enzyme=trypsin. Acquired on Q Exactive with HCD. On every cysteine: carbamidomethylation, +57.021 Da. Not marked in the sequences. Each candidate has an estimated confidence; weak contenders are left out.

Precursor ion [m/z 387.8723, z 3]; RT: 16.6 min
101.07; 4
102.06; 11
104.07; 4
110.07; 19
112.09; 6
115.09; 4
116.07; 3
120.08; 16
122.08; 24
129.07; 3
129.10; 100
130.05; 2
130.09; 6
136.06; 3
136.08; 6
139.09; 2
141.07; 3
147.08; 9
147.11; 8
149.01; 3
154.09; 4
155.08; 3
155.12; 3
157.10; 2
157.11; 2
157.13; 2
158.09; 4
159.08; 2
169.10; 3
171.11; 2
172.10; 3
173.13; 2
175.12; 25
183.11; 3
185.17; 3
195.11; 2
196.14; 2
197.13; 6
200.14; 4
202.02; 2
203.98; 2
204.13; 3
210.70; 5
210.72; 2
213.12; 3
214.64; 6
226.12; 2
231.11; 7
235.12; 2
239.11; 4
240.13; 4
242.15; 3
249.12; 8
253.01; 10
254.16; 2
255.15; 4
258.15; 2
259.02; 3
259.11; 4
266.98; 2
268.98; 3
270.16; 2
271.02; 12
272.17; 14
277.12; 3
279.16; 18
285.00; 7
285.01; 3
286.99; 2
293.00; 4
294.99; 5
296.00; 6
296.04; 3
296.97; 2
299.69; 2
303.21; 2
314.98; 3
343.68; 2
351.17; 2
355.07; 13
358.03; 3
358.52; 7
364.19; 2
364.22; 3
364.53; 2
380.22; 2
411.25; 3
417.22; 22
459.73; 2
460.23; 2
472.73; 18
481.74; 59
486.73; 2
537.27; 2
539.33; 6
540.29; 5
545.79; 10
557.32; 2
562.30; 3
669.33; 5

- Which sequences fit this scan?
  - AKEFEERPR, probability 0.99

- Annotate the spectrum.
  y1 +R at 175.12 | y2 +P at 272.17 | y3++ +R at 214.64 | y4 +E at 557.32 | y4++ at 279.16 | y5++ +E at 343.68 | y6++ +F at 417.22 | y7++ +E at 481.74 | y8++ +K at 545.79 | y8+++ at 364.19 | b2 +AK at 200.14 | y1-H2O at 157.11 | y1-NH3 at 158.09 | y2-H2O at 254.16 | y2-NH3 at 255.15 | y3-NH3 at 411.25 | y4-NH3 at 540.29 | y4-H2O++ at 270.16 | y5-NH3 at 669.33 | y7-H2O++ at 472.73 | y8-NH3++ at 537.27 | b2-NH3 at 183.11 | Imm-E at 102.06 | Imm-R-NH3 at 112.09 | Imm-F at 120.08 | y8+++ isotope at 364.53